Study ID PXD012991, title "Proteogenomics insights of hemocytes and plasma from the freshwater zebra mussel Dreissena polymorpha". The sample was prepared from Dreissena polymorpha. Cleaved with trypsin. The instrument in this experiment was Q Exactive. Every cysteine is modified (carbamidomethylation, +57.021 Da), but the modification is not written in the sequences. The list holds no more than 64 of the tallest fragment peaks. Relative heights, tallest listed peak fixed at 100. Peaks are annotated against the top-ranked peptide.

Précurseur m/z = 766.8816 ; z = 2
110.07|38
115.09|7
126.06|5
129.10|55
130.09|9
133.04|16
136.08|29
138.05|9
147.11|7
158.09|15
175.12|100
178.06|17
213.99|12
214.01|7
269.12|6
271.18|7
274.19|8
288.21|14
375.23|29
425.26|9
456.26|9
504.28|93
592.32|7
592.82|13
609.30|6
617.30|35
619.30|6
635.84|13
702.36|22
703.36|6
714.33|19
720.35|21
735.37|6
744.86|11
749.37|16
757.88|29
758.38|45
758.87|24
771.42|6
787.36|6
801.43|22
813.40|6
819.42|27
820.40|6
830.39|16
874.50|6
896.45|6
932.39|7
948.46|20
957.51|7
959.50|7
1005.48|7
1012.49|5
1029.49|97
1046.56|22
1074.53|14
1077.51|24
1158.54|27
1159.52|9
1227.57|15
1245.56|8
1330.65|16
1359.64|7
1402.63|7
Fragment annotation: 175.12: y1; 288.21: y2; 375.23: y3; 504.28: y4; 619.30: y5; 720.35: y6; 819.42: y7; 948.46: y8; 1077.51: y9; 617.30: y10^2; 456.26: b4; 714.33: b6; 813.40: b7; 1029.49: b9; 1158.54: b10; 1245.56: b11; 158.09: y1-NH3; 271.18: y2-NH3; 1402.63: y12-NH3; 896.45: b8-H2O; 1227.57: b11-H2O; 757.88: parent-H2O^2; 758.38: parent-NH3^2
ID: LGEREEVTDESLR
Certainty: 99%
Molecular formula: C62H105N19O26 | Theoretical neutral mass: 1531.7478 Da | Error: +0.5 ppm | Bonds covered: 10 of 12 | Protein match: Uncharacterized protein (DPMN_058200, A0A9D4HF87) | Position in protein: 78-90 | Taxon: Dreissena polymorpha | Observed mass: 1531.749 Da